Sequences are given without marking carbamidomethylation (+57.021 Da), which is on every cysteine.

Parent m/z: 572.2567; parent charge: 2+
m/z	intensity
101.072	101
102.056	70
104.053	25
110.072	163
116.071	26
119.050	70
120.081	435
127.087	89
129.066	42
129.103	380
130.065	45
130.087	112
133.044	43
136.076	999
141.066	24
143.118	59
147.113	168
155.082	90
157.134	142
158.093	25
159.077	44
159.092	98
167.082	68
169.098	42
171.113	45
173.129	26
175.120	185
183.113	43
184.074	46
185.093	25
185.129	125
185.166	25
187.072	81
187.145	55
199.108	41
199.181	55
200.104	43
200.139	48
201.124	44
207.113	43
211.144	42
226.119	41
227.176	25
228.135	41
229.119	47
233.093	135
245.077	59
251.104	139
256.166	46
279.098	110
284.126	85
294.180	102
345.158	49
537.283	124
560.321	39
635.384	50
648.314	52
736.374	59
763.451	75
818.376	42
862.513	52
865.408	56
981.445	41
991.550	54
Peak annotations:
  147.11 y1
  294.18 y2
  537.28 y4
  736.37 y6
  865.41 y7
  279.10 b2
  129.10 y1-H2O
  130.09 y1-NH3
  648.31 y5-NH3
  251.10 a2
  200.10 int. AQ
  245.08 int. DE
  101.07 immonium Q
  102.06 immonium E
  120.08 immonium F
  136.08 immonium Y
  159.09 immonium W
Putative IDs:
1) YDEAQGWFK (very high)
Elemental formula: C54H70N12O16; Precursor mass error: -3.9 ppm; Intensity explained: 53%; Backbone bonds with an ion: 5 of 8; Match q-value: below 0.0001; From protein: 6-phosphofructo-2-kinase (NCU01728, V5INJ7); Position in protein: 781-789; Precursor neutral mass: 1142.499 Da

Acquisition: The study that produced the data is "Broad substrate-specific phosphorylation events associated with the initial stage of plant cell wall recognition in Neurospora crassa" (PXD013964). The sample is from Neurospora crassa. Sample details: strain: FGSC 2489; genotype: wild type; medium: Vogel's salts, pre-grown on 2% sucrose; treatment: D-xylose; dose: 2 mM; time: 2 minute. Enzyme: trypsin. The instrument was Q Exactive.